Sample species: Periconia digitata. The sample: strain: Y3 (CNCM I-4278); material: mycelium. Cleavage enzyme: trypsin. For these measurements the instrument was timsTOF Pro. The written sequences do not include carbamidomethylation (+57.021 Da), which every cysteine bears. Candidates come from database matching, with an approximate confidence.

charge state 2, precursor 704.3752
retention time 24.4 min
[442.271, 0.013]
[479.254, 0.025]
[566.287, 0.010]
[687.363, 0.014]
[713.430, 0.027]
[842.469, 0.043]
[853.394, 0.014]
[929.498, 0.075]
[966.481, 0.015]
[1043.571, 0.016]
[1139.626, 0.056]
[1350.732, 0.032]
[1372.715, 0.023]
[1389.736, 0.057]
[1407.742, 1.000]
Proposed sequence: GPGGPISESAIAPVR 99%
Mass error: -11.3 ppm
Matched intensity: 92%
Bond coverage: 7 of 14
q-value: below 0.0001
Organism: Periconia digitata
Fragment ions:
ion	m/z
parent	1407.74
y9	929.50
y11	1139.63
y8	842.47
y14	1350.73
y7	713.43
b6	479.25
b11	966.48
b10	853.39
y4	442.27
b7	566.29